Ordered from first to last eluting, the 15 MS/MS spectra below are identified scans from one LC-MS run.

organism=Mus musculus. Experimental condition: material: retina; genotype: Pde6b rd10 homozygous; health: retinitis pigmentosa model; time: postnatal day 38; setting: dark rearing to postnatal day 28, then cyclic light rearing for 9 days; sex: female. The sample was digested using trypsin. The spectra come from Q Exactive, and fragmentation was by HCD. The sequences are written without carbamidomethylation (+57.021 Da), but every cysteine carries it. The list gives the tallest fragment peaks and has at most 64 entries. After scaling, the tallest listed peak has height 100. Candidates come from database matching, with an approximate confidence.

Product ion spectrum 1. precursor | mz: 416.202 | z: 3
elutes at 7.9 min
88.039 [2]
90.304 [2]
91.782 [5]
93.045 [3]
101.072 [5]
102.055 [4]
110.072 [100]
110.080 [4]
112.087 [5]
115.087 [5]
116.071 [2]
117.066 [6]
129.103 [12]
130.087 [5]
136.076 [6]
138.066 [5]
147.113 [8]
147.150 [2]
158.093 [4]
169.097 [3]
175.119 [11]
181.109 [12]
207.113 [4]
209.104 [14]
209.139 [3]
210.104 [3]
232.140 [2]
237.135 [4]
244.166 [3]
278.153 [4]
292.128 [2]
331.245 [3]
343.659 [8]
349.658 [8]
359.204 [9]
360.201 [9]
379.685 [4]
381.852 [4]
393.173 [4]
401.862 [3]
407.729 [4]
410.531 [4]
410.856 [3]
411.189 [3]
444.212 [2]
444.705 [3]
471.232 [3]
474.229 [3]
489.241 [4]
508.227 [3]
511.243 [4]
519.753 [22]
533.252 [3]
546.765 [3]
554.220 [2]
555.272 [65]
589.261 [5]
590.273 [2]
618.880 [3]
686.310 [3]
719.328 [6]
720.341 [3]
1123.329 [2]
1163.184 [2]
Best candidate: HAYRTEEQGR (confident)
Formula: C51H79N19O18
Protein match: Golgi apparatus protein 1 (Glg1, Q61543)
Precursor neutral mass: 1245.584 Da
Peak identities:
y1 175.119
y2 232.140
y3 360.201
y4 489.241
y6 719.328
y8++ 519.753
y9++ 555.272
b2 209.104
b6++ 379.685
b7++ 444.212
b8++ 508.227
y1-NH3 158.093
y4-H2O 471.232
y9-NH3++ 546.765
b4-NH3 511.243
a2 181.109
p-NH3+++ 410.531
imm. Q 101.072
imm. E 102.055
imm. H 110.072
imm. R-NH3 112.087
imm. Y 136.076

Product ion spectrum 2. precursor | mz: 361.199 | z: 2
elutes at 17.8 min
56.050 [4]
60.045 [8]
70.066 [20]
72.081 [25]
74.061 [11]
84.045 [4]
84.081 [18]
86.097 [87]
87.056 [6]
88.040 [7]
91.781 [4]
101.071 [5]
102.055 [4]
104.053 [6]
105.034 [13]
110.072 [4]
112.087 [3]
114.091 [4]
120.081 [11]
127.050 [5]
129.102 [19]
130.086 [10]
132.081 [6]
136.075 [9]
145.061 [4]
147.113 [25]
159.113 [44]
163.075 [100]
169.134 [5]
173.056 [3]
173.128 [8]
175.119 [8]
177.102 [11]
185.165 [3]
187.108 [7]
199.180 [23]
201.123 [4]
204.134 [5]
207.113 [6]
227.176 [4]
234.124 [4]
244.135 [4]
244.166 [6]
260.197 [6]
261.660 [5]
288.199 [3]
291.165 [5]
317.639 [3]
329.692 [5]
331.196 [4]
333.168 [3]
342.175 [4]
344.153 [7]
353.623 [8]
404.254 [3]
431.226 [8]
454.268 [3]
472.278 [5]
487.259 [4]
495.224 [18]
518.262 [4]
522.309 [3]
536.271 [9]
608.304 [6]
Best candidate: LLGM[Oxidation]SGK (confident)
Formula: C30H56N8O10S
Protein match: Nucleophosmin (Npm1, Q61937)
Precursor neutral mass: 720.383 Da
Peak identities:
y1 147.113
y2 204.134
y3 291.165
y5 495.224
y6 608.304
b2 227.176
b4 431.226
b5 518.262
y1-H2O 129.102
y1-NH3 130.086
y2-NH3 187.108
b5-CH4SO 454.268
a2 199.180
imm. S 60.045
imm. K-NH3 84.081
imm. L/I 86.097
imm. M 104.053

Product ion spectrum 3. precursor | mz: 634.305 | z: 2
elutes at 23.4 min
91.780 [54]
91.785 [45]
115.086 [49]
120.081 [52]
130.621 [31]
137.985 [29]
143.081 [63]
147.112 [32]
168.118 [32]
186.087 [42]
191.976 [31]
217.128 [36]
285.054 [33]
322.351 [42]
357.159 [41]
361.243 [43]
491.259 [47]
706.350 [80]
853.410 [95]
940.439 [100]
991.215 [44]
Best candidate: AAGQSFSQGTTGR (probable)
Formula: C51H82N18O20
Protein match: Catenin delta-2 (Ctnnd2, O35927)
Precursor neutral mass: 1266.595 Da
Peak identities:
y5 491.259
y7 706.350
y8 853.410
y9 940.439
b2 143.081
a2 115.086
int(GQ) 186.087
imm. F 120.081

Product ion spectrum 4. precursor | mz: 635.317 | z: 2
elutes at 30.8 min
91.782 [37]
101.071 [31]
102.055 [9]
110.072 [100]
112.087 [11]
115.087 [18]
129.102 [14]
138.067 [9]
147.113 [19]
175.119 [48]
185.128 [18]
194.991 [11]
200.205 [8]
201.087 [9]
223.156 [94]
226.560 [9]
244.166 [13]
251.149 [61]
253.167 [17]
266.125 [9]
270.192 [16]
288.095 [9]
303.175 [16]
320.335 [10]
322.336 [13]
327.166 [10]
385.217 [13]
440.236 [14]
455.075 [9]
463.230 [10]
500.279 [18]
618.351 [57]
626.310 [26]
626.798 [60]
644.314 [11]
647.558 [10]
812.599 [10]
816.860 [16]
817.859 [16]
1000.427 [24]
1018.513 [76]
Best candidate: IRDMQWHQR (confident)
Formula: C54H84N20O14S
Protein match: Beta-crystallin B2 (Crybb2, P62696)
Precursor neutral mass: 1268.619 Da
Peak identities:
y1 175.119
y2 303.175
y3 440.236
y4 626.310
y7 1000.427
b2 270.192
b3 385.217
b5 644.314
b2-NH3 253.167
p-NH3++ 626.798
imm. Q 101.071
imm. H 110.072
imm. R-NH3 112.087

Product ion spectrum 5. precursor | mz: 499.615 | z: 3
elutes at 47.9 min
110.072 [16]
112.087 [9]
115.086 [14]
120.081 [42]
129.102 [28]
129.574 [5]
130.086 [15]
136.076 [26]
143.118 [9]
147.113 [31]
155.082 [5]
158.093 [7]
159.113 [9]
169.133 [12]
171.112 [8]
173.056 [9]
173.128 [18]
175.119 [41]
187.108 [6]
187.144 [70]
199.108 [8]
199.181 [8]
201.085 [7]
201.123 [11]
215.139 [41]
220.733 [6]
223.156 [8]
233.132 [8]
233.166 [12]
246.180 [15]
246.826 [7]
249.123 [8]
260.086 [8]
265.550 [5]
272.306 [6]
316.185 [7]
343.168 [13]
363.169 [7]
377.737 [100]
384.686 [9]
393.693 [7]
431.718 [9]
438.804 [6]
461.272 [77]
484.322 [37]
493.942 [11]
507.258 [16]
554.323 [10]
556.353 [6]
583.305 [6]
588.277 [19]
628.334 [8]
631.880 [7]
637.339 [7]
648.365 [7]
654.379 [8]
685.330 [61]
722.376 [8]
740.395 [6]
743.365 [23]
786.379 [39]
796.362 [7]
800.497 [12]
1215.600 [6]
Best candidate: DGSLRVDGGRPVLR (probable)
Formula: C62H109N23O20
Protein match: Basement membrane-specific heparan sulfate proteoglycan core protein (Hspg2, Q05793)
Precursor neutral mass: 1495.823 Da
Peak identities:
y1 175.119
y4 484.322
y7++ 377.737
y13+++ 461.272
b2 173.056
b3 260.086
b6 628.334
b7 743.365
b10++ 507.258
y1-NH3 158.093
y10-NH3++ 554.323
y12-NH3++ 654.379
p-NH3+++ 493.942
imm. R-NH3 112.087

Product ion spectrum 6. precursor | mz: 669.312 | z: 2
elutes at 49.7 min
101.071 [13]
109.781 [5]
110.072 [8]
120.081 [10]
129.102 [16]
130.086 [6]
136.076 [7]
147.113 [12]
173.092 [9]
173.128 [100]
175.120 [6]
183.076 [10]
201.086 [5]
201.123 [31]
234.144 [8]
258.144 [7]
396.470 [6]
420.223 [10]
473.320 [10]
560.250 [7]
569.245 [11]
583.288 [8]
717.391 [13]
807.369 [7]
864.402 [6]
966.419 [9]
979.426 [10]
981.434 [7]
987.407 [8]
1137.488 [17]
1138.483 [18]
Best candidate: LSASDAGVSGCWK (probable)
Formula: C56H88N16O20S
Protein match: Htf9-c protein (Htf9-c, P70220)
Precursor neutral mass: 1336.609 Da
Peak identities:
y1 147.113
y8 864.402
y9 979.426
y11 1137.488
y11++ 569.245
b2 201.123
y1-H2O 129.102
y1-NH3 130.086
y11-H2O++ 560.250
b11-H2O 987.407
a2 173.128
y11 iso1 1138.483

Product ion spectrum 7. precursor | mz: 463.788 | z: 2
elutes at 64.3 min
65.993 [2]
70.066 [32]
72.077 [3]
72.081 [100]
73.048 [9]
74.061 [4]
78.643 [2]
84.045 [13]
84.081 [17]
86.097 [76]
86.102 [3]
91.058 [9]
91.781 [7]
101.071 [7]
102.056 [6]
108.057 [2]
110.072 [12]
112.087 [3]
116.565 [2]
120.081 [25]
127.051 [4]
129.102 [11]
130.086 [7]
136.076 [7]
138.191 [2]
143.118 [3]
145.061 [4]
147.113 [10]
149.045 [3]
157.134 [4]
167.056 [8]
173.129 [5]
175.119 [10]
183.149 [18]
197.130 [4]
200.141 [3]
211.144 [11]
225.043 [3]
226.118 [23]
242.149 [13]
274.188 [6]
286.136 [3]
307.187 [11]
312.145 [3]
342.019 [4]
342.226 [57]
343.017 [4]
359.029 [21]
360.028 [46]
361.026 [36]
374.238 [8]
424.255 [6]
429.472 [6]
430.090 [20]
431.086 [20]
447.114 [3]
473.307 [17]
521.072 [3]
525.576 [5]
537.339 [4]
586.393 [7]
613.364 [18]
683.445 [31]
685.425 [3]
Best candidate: GSVPIVNLK (confident)
Formula: C42H75N11O12
Protein match: Collagen alpha-1(XVIII) chain (Col18a1, P39061)
Precursor neutral mass: 925.561 Da
Peak identities:
y1 147.113
y3 374.238
y4 473.307
y5 586.393
y6 683.445
y6++ 342.226
b2 145.061
y1-H2O 129.102
y1-NH3 130.086
b2-H2O 127.051
b3-H2O 226.118
int(PI-CO) 183.149
int(VP) 197.130
int(PI) 211.144
int(PIVN) 424.255
int(PIVNL) 537.339
imm. P 70.066
imm. V 72.081
imm. K-NH3 84.081
imm. L/I 86.097

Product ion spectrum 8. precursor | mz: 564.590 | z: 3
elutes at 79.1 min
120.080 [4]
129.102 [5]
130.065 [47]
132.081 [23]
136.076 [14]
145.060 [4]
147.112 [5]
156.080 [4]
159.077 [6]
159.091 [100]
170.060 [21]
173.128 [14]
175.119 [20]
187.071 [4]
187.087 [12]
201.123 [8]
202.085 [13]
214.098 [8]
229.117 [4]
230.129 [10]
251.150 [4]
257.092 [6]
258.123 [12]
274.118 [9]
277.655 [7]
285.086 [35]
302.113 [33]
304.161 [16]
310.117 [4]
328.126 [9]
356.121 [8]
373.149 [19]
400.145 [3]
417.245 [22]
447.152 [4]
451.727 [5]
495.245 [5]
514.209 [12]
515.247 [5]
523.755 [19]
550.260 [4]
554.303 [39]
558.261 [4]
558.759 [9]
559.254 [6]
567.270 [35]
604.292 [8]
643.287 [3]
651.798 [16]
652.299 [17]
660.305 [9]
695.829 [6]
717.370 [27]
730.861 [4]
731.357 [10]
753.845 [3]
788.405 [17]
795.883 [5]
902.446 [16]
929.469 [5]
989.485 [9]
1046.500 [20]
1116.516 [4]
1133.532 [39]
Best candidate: WDAWSGSNAYHIER (confident)
Formula: C76H102N22O23
Protein match: Beta-crystallin A1 (Cryba1, P02525)
Precursor neutral mass: 1690.748 Da
Peak identities:
y1 175.119
y2 304.161
y3 417.245
y4 554.303
y4++ 277.655
y5 717.370
y6 788.405
y7 902.446
y7++ 451.727
y8 989.485
y8++ 495.245
y9 1046.500
y9++ 523.755
y10 1133.532
y10++ 567.270
y11++ 660.305
y12++ 695.829
b2 302.113
b3 373.149
y10-NH3 1116.516
y10-H2O++ 558.261
y10-NH3++ 558.759
y11-NH3++ 651.798
a2 274.118
int(SG) 145.060
int(DA-CO) 159.077
int(DA) 187.071
int(AW-CO) 230.129
int(HI) 251.150
int(AW) 258.123
imm. Y 136.076
imm. W 159.091
y11-NH3++ iso1 652.299

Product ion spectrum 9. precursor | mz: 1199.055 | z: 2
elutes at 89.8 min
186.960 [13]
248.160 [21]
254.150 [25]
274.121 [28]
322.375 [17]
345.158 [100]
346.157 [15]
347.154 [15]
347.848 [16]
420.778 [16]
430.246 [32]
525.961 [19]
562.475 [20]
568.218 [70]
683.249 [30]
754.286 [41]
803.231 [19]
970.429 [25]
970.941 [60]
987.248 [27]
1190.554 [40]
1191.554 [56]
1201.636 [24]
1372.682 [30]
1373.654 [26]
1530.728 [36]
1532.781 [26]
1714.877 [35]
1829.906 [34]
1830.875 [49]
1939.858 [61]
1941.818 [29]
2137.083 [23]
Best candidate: LCAIPNLRENYGELADCCTK (probable)
Formula: C99H161N29O34S3
Protein match: Albumin (Alb, P07724)
Precursor neutral mass: 2396.095 Da
Peak identities:
y2 248.160
y4 568.218
y5 683.249
y6 754.286
y16 1939.858
y16++ 970.429
b2 274.121
b3 345.158
b13 1530.728
b15 1714.877
b16 1829.906
p-NH3++ 1190.554

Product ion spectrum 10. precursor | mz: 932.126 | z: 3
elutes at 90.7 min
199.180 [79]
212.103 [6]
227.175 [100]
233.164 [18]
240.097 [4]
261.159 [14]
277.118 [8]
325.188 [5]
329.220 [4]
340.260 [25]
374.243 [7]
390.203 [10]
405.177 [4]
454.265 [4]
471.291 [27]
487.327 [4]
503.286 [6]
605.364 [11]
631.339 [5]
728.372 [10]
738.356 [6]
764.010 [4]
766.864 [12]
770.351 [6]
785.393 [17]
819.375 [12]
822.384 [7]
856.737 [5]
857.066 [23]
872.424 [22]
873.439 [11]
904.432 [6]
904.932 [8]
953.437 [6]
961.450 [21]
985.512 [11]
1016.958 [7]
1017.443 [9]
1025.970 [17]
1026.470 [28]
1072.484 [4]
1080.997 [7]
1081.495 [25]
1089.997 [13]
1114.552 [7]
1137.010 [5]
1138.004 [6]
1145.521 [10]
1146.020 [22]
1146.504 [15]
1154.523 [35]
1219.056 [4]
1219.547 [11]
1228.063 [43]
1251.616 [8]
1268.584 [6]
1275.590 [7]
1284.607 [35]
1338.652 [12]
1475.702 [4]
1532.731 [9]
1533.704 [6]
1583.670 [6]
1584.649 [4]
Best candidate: IIIFEQENFQGHSHELSGPCPNLK (confident)
Formula: C124H188N34O38S
Protein match: Beta-crystallin B2 (Crybb2, P62696)
Precursor neutral mass: 2793.356 Da
Peak identities:
y3 374.243
y4 471.291
y6 728.372
y7 785.393
y8 872.424
y9 985.512
y10 1114.552
y11 1251.616
y12 1338.652
y13 1475.702
y13++ 738.356
y14 1532.731
y14++ 766.864
y16++ 904.432
y17++ 961.450
y18++ 1025.970
y19++ 1089.997
y20++ 1154.523
y21++ 1228.063
y22++ 1284.607
y22+++ 856.737
b2 227.175
b3 340.260
b4 487.327
y4-NH3 454.265
y15-NH3++ 822.384
y18-H2O++ 1016.958
y18-NH3++ 1017.443
y19-H2O++ 1080.997
y19-NH3++ 1081.495
y20-H2O++ 1145.521
y20-NH3++ 1146.020
y21-H2O++ 1219.056
y21-NH3++ 1219.547
y22-H2O++ 1275.590
a2 199.180
int(PN) 212.103
int(IF-CO) 233.164
int(IF) 261.159
int(FE) 277.118
int(PNL) 325.188
int(IFE) 390.203
int(FEQ) 405.177
int(IIFE) 503.286
y16++ iso1 904.932
y18++ iso1 1026.470

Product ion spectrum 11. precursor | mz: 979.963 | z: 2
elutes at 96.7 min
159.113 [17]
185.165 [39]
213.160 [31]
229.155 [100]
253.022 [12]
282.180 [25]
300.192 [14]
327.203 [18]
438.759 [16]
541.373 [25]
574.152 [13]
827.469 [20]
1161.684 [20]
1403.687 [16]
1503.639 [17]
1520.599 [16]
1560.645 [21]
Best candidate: IVSVGDDQEIHVYDCPI (probable)
Formula: C85H131N21O30S
Protein match: Superkiller complex protein 8 (Skic8, Q9ERF3)
Precursor neutral mass: 1957.911 Da
Peak identities:
y2 229.155
y12 1503.639
y13 1560.645
b2 213.160
b3 300.192
b3-H2O 282.180
a2 185.165

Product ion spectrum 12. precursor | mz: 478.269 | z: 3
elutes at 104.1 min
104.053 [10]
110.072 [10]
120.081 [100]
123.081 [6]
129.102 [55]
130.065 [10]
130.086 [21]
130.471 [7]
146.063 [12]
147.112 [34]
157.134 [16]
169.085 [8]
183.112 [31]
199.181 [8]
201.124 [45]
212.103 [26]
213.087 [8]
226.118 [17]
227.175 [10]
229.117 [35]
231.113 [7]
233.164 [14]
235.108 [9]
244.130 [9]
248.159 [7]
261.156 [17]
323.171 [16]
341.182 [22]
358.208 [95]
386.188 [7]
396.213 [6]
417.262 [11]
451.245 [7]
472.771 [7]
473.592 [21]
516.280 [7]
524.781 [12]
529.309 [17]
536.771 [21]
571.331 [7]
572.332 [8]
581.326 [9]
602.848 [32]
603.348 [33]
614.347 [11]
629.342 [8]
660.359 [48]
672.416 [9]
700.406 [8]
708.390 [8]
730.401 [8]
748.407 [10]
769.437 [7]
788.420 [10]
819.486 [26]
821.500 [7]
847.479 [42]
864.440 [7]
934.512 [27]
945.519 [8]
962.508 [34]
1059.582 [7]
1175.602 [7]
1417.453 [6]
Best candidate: LDFLRPFSVPNK (confident)
Formula: C68H105N17O17
Protein match: Proteasome subunit beta type-7 (Psmb7, P70195)
Precursor neutral mass: 1431.785 Da
Peak identities:
y1 147.112
y2 261.156
y3 358.208
y7 788.420
y8++ 472.771
y9++ 529.309
y10++ 602.848
y11++ 660.359
b2 229.117
y1-H2O 129.102
y1-NH3 130.086
y2-NH3 244.130
y3-NH3 341.182
a2 201.124
int(PN) 212.103
int(FS) 235.108
int(FLR) 417.262
imm. F 120.081
y10++ iso1 603.348

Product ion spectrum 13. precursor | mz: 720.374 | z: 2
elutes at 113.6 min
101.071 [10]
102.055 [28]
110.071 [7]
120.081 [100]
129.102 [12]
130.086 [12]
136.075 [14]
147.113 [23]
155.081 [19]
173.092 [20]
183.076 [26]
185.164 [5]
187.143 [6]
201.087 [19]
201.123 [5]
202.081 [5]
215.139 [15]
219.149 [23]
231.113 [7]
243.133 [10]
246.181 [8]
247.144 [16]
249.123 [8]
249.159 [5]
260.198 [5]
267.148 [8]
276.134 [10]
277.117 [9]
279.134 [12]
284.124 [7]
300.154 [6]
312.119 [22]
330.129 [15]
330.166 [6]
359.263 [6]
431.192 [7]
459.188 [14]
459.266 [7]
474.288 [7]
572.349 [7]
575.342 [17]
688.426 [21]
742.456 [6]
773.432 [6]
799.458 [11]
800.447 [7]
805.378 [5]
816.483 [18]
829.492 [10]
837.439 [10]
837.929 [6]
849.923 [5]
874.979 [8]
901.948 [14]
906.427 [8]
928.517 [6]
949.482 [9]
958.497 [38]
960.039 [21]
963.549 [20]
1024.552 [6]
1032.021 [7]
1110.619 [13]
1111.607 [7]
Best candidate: EAEFFQLTDLVK (confident)
Formula: C67H102N14O21
Protein match: BTB/POZ domain-containing protein KCTD8 (Kctd8, Q50H33)
Precursor neutral mass: 1438.733 Da
Peak identities:
y1 147.113
y2 246.181
y3 359.263
y4 474.288
y5 575.342
y6 688.426
y7 816.483
y8 963.549
y9 1110.619
b2 201.087
b3 330.129
y1-H2O 129.102
y1-NH3 130.086
y7-NH3 799.458
b2-H2O 183.076
b3-H2O 312.119
b4-H2O 459.188
a1 102.055
a2 173.092
int(LT-CO) 187.143
int(LT) 215.139
int(EF-CO) 249.123
int(FQ) 276.134
int(EF) 277.117
int(LTD) 330.166
imm. Q 101.071
imm. F 120.081

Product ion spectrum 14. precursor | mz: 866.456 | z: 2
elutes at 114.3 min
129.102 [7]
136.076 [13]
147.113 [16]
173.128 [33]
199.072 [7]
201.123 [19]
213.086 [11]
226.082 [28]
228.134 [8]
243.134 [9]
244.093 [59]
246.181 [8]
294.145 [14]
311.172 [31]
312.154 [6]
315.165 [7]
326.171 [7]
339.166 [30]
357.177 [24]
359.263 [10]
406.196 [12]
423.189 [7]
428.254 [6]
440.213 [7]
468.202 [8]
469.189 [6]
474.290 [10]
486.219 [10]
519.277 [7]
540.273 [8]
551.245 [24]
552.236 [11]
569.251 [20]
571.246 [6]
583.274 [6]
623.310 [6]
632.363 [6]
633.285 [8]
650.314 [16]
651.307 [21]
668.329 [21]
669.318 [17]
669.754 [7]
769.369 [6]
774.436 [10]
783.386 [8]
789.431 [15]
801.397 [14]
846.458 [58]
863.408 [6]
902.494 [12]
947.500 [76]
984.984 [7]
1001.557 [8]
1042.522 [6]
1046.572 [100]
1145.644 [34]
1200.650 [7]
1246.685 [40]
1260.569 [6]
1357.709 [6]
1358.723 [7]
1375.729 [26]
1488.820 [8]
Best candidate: ENIETVVTGSLDDLVK (confident)
Formula: C74H126N18O29
Protein match: Superkiller complex protein 8 (Skic8, Q9ERF3)
Precursor neutral mass: 1730.897 Da
Peak identities:
y1 147.113
y2 246.181
y3 359.263
y4 474.290
y7 789.431
y8 846.458
y9 947.500
y10 1046.572
y11 1145.644
y12 1246.685
y13 1375.729
y14 1488.820
b2 244.093
b3 357.177
b4 486.219
y1-H2O 129.102
y13-H2O 1357.709
y13-NH3 1358.723
b2-H2O 226.082
b3-H2O 339.166
b4-H2O 468.202
b4-NH3 469.189
b5-H2O 569.251
b6-H2O 668.329
b6-NH3 669.318
int(TV-CO) 173.128
int(TV) 201.123
int(NI) 228.134
int(IE) 243.134

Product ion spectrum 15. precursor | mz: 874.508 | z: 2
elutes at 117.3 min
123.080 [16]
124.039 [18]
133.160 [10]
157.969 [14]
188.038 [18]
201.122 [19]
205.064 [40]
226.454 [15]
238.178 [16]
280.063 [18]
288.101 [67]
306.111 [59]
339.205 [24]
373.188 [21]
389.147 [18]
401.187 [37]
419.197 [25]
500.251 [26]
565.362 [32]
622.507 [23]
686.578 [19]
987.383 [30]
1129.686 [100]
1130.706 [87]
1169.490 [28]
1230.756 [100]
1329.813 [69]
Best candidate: GM[Oxidation]TLVTPLQLLLFASK (probable)
Formula: C81H138N18O22S
Protein match: ATP-dependent RNA helicase A (Dhx9, O70133)
Precursor neutral mass: 1747.001 Da
Peak identities:
y10 1129.686
y10++ 565.362
y11 1230.756
y12 1329.813
b2 205.064
b3 306.111
b4 419.197
b3-H2O 288.101
b4-H2O 401.187
b5-H2O 500.251
int(VT) 201.122
int(PLQ) 339.205